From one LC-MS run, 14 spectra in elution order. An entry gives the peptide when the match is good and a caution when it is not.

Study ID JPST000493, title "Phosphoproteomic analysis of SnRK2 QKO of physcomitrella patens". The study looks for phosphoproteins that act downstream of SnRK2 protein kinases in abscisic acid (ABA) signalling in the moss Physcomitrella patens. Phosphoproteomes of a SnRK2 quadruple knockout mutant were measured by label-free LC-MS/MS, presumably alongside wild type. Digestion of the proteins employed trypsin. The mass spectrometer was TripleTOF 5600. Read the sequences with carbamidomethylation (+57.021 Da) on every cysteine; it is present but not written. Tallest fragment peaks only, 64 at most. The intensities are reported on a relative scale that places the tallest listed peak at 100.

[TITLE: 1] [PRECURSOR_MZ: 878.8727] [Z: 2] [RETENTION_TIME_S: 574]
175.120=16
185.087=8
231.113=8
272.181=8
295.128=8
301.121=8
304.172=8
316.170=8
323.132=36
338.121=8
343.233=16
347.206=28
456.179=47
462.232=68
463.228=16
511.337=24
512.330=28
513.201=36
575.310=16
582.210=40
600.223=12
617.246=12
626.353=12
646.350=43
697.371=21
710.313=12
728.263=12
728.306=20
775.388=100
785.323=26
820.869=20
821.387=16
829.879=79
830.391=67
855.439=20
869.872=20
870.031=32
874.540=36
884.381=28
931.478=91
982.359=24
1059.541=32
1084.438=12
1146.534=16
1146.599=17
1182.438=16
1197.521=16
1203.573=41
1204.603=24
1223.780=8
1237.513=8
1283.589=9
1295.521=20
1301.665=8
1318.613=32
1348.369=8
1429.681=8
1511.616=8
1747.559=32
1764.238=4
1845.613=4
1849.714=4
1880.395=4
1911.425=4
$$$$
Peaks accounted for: 175.12 -> y1 +R, 347.21 -> y3 +TA, 462.23 -> y4 +D, 575.31 -> y5 +I, 646.35 -> y6 +A, 775.39 -> y7 +E, 931.48 -> y9 +GV, 1059.54 -> y10 +Q, 1203.57 -> y12 +GS, 1318.61 -> y13 +D, 982.36 -> b9, 1182.44 -> b11 +EA, 1295.52 -> b12 +I, 1511.62 -> b14 +DT, 1429.68 -> y14-NH3, 456.18 -> b4-H3PO4, 513.20 -> b5-H3PO4, 600.22 -> b6-H3PO4, 884.38 -> b9-H3PO4, 1084.44 -> b11-H3PO4, 1197.52 -> b12-H3PO4, 829.88 -> p-H3PO4++, 869.87 -> p-H2O++
Ranked matches:
- (ac)-S(ph)TQDGSQGVEAIDTAR | 0.80
- (ac)-ST(ph)QDGSQGVEAIDTAR | 0.20
The peaks do not settle the modification site.

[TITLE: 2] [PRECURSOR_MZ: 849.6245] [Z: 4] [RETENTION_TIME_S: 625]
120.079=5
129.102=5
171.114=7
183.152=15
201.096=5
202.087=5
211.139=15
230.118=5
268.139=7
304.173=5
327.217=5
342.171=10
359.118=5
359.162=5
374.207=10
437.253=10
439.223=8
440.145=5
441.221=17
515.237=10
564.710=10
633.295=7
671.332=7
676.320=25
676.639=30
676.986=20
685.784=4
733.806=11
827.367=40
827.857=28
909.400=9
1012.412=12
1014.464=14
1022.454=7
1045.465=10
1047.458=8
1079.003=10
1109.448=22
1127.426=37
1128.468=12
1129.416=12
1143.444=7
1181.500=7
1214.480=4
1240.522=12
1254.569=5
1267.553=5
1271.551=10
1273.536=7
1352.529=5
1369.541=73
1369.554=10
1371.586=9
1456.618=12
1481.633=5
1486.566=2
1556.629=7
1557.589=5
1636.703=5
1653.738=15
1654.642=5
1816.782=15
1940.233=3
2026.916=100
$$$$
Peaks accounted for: 441.22 -> y3 +HER, 1022.45 -> y9, 1267.55 -> y12 +SAS, 1653.74 -> y16, 827.37 -> y16++, 1816.78 -> y17 +Y, 2026.92 -> y19 +PI, 676.32 -> y19+++, 1012.41 -> b9, 1127.43 -> b10 +D, 1240.52 -> b11 +L, 1369.55 -> b12 +E, 733.81 -> b13++ +P, 1014.46 -> b18++, 1636.70 -> y16-NH3, 342.17 -> b4-H3PO4, 671.33 -> b7-H3PO4, 515.24 -> b10-H3PO4++, 1271.55 -> b12-H3PO4, 1352.53 -> b12-NH3
Ranked matches:
- S(ph)GSKLESNEDLEPIYPTSTSASANSGHDHER | 0.55
- SGSKLES(ph)NEDLEPIYPTSTSASANSGHDHER | 0.20
- SGS(ph)KLESNEDLEPIYPTSTSASANSGHDHER | 0.15
The peaks do not settle the modification site.

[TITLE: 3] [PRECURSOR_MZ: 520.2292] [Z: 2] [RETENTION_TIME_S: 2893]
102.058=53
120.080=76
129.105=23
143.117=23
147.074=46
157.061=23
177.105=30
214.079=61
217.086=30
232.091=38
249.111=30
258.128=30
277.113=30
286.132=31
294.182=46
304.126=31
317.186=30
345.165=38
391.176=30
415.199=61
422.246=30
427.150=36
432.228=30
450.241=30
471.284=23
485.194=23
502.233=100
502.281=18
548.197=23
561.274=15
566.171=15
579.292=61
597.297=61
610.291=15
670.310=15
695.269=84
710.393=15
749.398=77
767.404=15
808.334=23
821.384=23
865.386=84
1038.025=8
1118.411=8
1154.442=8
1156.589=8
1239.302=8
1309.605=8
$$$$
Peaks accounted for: 294.18 -> y2 +FK, 695.27 -> y5 +FSS(ph), 865.39 -> y7 +GL, 232.09 -> b3 +SSG, 450.24 -> y4-H3PO4, 597.30 -> y5-H3PO4, 710.39 -> y6-H3PO4, 767.40 -> y7-H3PO4, 157.06 -> b2-H2O, 214.08 -> b3-H2O, 561.27 -> b6-H2O, 147.07 -> a2, 120.08 -> F immonium
Ranked matches:
- SSGLFSS(ph)FK | 0.60
- SSGLFS(ph)SFK | 0.40
The peaks do not settle the modification site.

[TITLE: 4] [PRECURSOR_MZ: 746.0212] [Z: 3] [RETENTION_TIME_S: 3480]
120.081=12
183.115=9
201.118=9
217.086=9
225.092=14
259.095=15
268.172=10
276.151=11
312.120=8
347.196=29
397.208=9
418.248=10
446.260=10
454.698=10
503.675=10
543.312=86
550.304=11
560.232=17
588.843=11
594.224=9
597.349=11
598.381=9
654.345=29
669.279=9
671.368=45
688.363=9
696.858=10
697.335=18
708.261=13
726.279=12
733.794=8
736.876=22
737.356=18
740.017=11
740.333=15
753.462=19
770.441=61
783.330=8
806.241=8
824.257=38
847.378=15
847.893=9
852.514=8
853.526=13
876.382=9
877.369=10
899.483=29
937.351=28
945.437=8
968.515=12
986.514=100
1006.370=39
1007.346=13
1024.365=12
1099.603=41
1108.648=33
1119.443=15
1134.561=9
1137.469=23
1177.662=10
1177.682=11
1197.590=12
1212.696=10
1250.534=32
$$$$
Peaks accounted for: 276.15 -> y2 +EK, 347.20 -> y3 +A, 446.26 -> y4 +V, 543.31 -> y5 +P, 671.37 -> y6 +Q, 770.44 -> y7 +V, 899.48 -> y8 +E, 986.51 -> y9 +S, 1099.60 -> y10 +L, 550.30 -> y10++, 1212.70 -> y11 +L, 824.26 -> b8, 937.35 -> b9 +I, 1024.37 -> b10 +S, 1137.47 -> b11 +L, 1250.53 -> b12 +L, 669.28 -> b13++ +S, 783.33 -> b15++ +EV, 847.38 -> b16++ +Q, 945.44 -> b18++ +PV, 654.35 -> y6-NH3, 968.52 -> y9-H2O, 726.28 -> b8-H3PO4, 806.24 -> b8-H2O, 1006.37 -> b10-H2O, 1007.35 -> b10-NH3, 503.68 -> b10-H2O++, 1119.44 -> b11-H2O, 560.23 -> b11-H2O++, 740.02 -> p-H2O+++, 740.33 -> p-NH3+++, 397.21 -> internal PVAE
Ranked matches:
- S(ph)HSSSSGNISLLSEVQPVAEK | 0.30
- SHS(ph)SSSGNISLLSEVQPVAEK | 0.20
- SHSSS(ph)SGNISLLSEVQPVAEK | 0.20
- SHSS(ph)SSGNISLLSEVQPVAEK | 0.15
- another sequence or form | 0.15
The peaks do not settle the modification site.

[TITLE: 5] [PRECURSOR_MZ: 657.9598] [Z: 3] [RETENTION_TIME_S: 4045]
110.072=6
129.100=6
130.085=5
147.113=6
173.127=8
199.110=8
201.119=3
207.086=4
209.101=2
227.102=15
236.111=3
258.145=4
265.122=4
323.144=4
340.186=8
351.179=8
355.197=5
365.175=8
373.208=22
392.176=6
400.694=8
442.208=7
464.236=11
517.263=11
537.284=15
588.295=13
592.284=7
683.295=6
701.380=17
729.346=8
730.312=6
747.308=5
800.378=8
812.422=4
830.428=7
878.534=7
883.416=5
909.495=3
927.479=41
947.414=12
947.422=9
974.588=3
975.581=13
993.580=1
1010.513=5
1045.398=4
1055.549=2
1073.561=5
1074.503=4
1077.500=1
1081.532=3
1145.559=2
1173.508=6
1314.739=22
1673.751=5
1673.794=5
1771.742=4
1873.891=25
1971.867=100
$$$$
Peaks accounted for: 147.11 -> y1 +K, 373.21 -> y3 +PE, 517.26 -> y5 +GS, 588.30 -> y6 +A, 701.38 -> y7 +L, 830.43 -> y8 +E, 927.48 -> y9 +P, 464.24 -> y9++, 1074.50 -> y10 +M(ox), 1145.56 -> y11 +A, 1771.74 -> y16, 1045.40 -> b9, 130.09 -> y1-NH3, 258.15 -> y2-H2O, 355.20 -> y3-H2O, 812.42 -> y8-H2O, 1010.51 -> y10-CH4SO, 1673.75 -> y16-H3PO4, 592.28 -> b6-H3PO4, 729.35 -> b7-H3PO4, 365.18 -> b7-H3PO4++, 800.38 -> b8-H3PO4, 400.69 -> b8-H3PO4++, 947.41 -> b9-H3PO4, 1173.51 -> b11-H3PO4, 173.13 -> a2, 1971.87 -> p, 227.10 -> internal PE, 323.14 -> internal HGQ, 340.19 -> internal PEL, 110.07 -> H immonium
Ranked matches:
- TVS(ph)HGQHAM(ox)PELAGSPEK | 0.90
- T(ph)VSHGQHAM(ox)PELAGSPEK | 0.05
The peaks do not settle the modification site.

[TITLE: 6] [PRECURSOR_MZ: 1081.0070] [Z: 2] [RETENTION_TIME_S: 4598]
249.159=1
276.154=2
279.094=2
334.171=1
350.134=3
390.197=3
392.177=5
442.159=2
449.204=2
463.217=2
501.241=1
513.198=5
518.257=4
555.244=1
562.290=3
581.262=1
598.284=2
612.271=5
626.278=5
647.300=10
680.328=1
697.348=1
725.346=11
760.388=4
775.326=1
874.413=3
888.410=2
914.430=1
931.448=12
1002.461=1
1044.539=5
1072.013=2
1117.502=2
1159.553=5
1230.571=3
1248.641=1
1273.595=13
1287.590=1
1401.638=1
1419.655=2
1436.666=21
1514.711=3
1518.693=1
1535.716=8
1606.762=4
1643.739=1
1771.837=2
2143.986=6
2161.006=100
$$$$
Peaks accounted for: 276.15 -> y2 +EK, 390.20 -> y3 +N, 518.26 -> y4 +Q, 647.30 -> y5 +E, 760.39 -> y6 +I, 874.41 -> y7 +N, 931.45 -> y8 +G, 1044.54 -> y9 +L, 1159.55 -> y10 +D, 1273.60 -> y11 +N, 1436.67 -> y12 +Y, 1535.72 -> y13 +V, 1606.76 -> y14 +A, 392.18 -> b3 +IYD, 555.24 -> b4 +Y, 626.28 -> b5 +A, 725.35 -> b6 +V, 888.41 -> b7 +Y, 1002.46 -> b8 +N, 1117.50 -> b9 +D, 1230.57 -> b10 +L, 1287.59 -> b11 +G, 1401.64 -> b12 +N, 1514.71 -> b13 +I, 1643.74 -> b14 +E, 1771.84 -> b15 +Q, 914.43 -> y8-NH3, 1419.66 -> y12-NH3, 1518.69 -> y13-NH3, 249.16 -> a2, 598.28 -> a5, 1072.01 -> p-H2O++, 2161.01 -> p, 350.13 -> internal DYA, 442.16 -> internal YDY, 449.20 -> internal DYAV, 513.20 -> internal YDYA
Ranked matches:
- IYDYAVYNDLGNIEQNEK | 0.99

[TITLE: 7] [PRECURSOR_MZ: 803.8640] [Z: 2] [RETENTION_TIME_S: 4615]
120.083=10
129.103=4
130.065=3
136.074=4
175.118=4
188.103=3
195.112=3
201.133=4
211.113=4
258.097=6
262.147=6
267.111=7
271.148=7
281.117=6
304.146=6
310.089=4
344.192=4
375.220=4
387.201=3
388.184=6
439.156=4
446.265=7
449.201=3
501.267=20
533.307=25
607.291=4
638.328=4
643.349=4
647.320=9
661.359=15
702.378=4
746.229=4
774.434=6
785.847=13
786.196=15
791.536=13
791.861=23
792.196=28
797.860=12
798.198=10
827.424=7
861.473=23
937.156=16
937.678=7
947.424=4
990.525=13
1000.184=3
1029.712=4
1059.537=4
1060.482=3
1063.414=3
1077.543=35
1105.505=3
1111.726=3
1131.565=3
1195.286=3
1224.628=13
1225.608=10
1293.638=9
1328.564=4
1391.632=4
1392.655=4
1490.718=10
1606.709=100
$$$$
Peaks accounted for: 175.12 -> y1 +R, 262.15 -> y2 +S, 446.27 -> y4 +AL, 533.31 -> y5 +S, 661.36 -> y6 +Q, 774.43 -> y7 +L, 861.47 -> y8 +S, 990.53 -> y9 +E, 1077.54 -> y10 +S, 1224.63 -> y11 +F, 1391.63 -> y12 +S(ph), 746.23 -> b6, 643.35 -> y6-H2O, 1059.54 -> y10-H2O, 1293.64 -> y12-H3PO4, 647.32 -> y12-H3PO4++, 1328.56 -> b12-NH3, 188.10 -> a2, 1606.71 -> p, 120.08 -> F immonium
Ranked matches:
- NTS(ph)FSESLQSALSR | 0.85
- another sequence or form | 0.15

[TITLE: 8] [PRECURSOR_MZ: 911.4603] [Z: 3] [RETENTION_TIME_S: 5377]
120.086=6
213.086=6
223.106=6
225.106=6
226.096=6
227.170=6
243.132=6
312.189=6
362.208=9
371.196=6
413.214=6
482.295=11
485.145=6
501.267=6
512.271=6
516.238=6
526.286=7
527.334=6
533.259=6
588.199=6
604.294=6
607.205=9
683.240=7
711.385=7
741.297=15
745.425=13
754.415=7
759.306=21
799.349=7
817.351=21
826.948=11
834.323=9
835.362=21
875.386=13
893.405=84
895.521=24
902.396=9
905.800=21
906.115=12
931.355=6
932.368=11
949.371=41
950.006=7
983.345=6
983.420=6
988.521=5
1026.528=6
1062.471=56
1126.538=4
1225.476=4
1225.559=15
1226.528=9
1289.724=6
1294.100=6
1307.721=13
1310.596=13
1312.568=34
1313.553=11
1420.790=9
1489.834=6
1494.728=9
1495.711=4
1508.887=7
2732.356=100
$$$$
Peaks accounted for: 362.21 -> y3 +SQK, 604.29 -> y5 +NQ, 949.37 -> y8 +DDD, 1062.47 -> y9 +L, 1312.57 -> y11 +SY, 482.30 -> b5, 895.52 -> b9, 1307.72 -> b13, 1420.79 -> b14 +L, 754.42 -> b15++ +S, 950.01 -> b18++ +YLD, 932.37 -> y8-NH3, 1289.72 -> b13-H2O, 1489.83 -> b15-H2O, 745.43 -> b15-H2O++, 826.95 -> b16-H2O++, 905.80 -> p-NH3+++, 2732.36 -> p, 312.19 -> internal PIT, 526.29 -> internal PDVTL
Ranked matches:
- APITVGDKIPDVTLSYLDDDNQSQK | 0.90

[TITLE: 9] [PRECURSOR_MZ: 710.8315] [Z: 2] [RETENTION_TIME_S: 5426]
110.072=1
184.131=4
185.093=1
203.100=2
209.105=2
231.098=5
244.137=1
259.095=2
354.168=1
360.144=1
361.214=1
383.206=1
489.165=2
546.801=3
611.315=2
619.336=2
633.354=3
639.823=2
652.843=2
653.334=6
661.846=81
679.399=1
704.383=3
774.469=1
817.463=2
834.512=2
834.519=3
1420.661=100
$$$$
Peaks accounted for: 611.32 -> y4, 231.10 -> b2 +TE, 360.14 -> b3 +E, 244.14 -> y2-H3PO4, 361.21 -> y6-H3PO4++, 834.51 -> y7-H3PO4, 546.80 -> y9-H3PO4++, 203.10 -> a2, 661.85 -> p-H3PO4++, 1420.66 -> p, 209.11 -> internal AH, 110.07 -> H immonium
Ranked matches:
- TEEELAHLRS(ph)R | 0.99

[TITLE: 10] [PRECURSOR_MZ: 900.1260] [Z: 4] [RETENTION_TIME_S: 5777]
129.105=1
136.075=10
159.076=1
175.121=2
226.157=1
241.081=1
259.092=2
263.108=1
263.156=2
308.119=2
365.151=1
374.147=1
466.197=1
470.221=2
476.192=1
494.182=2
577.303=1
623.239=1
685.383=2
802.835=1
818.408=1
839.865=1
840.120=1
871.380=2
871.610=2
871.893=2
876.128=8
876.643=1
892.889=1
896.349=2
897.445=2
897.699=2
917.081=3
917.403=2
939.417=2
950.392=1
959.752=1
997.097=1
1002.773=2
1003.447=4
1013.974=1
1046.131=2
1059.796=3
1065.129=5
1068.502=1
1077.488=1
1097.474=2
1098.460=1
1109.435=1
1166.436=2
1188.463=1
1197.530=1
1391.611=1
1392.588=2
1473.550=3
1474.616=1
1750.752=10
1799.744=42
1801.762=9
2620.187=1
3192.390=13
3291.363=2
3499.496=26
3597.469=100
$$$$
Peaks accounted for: 175.12 -> y1 +R, 263.16 -> y4++ +GHR, 1166.44 -> y9, 950.39 -> y15++, 1097.47 -> y27+++, 308.12 -> b3 +SGY, 365.15 -> b4 +G, 494.18 -> b5 +E, 623.24 -> b6 +E, 1188.46 -> b11, 1473.55 -> b13 +RE, 470.22 -> y8-H3PO4++, 1068.50 -> y9-H3PO4, 1197.53 -> y10-H3PO4, 1801.76 -> y15-H3PO4, 1013.97 -> y17-H3PO4++, 3192.39 -> y27-H3PO4, 466.20 -> a5, 136.08 -> Y immonium
Ranked matches:
- SGYGEEEESGYREPKPTYNEEES(ph)EESGHRR | 0.60
- SGYGEEEESGYREPKPTYNEEESEES(ph)GHRR | 0.25
- another sequence or form | 0.15
The peaks do not settle the modification site.

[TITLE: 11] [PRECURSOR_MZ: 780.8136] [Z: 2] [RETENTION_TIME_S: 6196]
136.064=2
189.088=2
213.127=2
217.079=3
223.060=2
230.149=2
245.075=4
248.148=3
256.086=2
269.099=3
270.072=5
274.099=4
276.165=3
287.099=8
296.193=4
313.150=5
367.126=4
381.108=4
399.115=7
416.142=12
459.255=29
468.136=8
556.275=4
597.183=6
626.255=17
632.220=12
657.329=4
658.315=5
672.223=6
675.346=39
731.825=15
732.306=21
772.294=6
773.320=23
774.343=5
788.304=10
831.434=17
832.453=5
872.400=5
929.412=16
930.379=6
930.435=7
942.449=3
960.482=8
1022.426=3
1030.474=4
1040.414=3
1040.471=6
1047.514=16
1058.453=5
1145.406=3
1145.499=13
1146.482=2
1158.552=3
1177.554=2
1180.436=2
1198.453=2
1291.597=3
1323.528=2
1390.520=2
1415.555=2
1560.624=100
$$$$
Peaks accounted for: 459.26 -> y4, 626.26 -> y5 +S(ph), 773.32 -> y6 +F, 872.40 -> y7 +V, 929.41 -> y8 +G, 1058.45 -> y9 +E, 1145.50 -> y10 +S, 287.10 -> b3 +GND, 416.14 -> b4 +E, 632.22 -> b6 +SE, 788.30 -> b8 +GV, 230.15 -> y2-H2O, 675.35 -> y6-H3PO4, 831.43 -> y8-H3PO4, 960.48 -> y9-H3PO4, 1047.51 -> y10-H3PO4, 1291.60 -> y12-H3PO4, 270.07 -> b3-NH3, 399.12 -> b4-NH3, 672.22 -> b7-NH3, 731.83 -> p-H3PO4++, 772.29 -> p-NH3++, 1560.62 -> p, 245.08 -> internal DE, 313.15 -> internal PNT
Ranked matches:
- GNDESEGVFS(ph)PNTK | 0.98

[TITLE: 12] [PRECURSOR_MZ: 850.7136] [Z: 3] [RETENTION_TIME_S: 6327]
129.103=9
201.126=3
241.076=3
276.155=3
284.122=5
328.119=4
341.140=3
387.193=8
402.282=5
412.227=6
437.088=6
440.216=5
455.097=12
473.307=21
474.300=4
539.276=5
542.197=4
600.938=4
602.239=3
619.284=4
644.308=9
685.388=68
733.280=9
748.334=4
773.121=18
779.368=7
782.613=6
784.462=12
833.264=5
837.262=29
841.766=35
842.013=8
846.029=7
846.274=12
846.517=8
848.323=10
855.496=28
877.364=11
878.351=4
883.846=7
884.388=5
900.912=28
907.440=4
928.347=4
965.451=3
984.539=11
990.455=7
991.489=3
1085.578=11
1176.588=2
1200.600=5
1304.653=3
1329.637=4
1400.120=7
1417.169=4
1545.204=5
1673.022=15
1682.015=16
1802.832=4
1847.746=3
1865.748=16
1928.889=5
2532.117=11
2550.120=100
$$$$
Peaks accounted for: 473.31 -> y5, 685.39 -> y7 +PD, 784.46 -> y8 +V, 855.50 -> y9 +A, 984.54 -> y10 +E, 1085.58 -> y11 +T, 1200.60 -> y12 +D, 1329.64 -> y13 +E, 201.13 -> b2 +LS, 733.28 -> b12++, 848.32 -> b14++ +TE, 883.85 -> b15++ +A, 1865.75 -> b16 +V, 129.10 -> y1-H2O, 907.44 -> b8-H3PO4, 602.24 -> b10-H2O++, 1847.75 -> b16-H2O, 884.39 -> b16-H3PO4++, 2550.12 -> p, 284.12 -> internal PDA, 440.22 -> internal PDAGV
Ranked matches:
- LSQDKHS(ph)ESEEDTEAVPDAGVVK | 0.40
- LSQDKHSES(ph)EEDTEAVPDAGVVK | 0.40
- LS(ph)QDKHSESEEDTEAVPDAGVVK | 0.10
The peaks do not settle the modification site.

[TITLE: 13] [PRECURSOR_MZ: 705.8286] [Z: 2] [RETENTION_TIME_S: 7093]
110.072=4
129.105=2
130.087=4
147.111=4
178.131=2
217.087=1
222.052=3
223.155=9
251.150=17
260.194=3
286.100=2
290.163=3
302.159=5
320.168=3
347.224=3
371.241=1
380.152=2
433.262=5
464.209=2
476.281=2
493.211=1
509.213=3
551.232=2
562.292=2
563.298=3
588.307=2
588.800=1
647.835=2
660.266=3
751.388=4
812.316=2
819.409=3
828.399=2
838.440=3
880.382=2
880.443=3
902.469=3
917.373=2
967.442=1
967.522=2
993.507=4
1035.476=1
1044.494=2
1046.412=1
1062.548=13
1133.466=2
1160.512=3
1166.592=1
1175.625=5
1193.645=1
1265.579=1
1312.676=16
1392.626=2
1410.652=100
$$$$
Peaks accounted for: 147.11 -> y1 +K, 260.19 -> y2 +L, 347.22 -> y3 +S, 563.30 -> y5 +SE, 751.39 -> y7 +TS, 880.44 -> y8 +E, 993.51 -> y9 +L, 1160.51 -> y10 +S(ph), 251.15 -> b2 +HL, 660.27 -> b5 +S(ph)LE, 130.09 -> y1-NH3, 1062.55 -> y10-H3PO4, 1175.63 -> y11-H3PO4, 588.31 -> y11-H3PO4++, 320.17 -> b3-H3PO4, 433.26 -> b4-H3PO4, 562.29 -> b5-H3PO4, 917.37 -> b8-H2O, 1046.41 -> b9-H2O, 1133.47 -> b10-H2O, 1166.59 -> b11-H3PO4, 223.16 -> a2, 1410.65 -> p, 110.07 -> H immonium
Ranked matches:
- HLS(ph)LETSSESLK | 0.99

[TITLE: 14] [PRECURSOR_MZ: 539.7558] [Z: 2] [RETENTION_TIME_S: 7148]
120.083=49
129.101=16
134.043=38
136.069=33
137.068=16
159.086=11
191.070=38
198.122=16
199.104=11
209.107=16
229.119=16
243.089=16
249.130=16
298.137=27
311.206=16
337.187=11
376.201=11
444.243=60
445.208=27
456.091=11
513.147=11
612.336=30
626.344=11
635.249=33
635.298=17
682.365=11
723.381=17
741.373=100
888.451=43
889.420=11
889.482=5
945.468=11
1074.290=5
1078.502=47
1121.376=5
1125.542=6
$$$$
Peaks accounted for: 134.04 -> y1 +D, 191.07 -> y2 +G, 888.45 -> b8, 945.47 -> b9 +G, 1078.50 -> p
Ranked matches:
- KGDYIPVDGD | 0.60
- another sequence or form | 0.40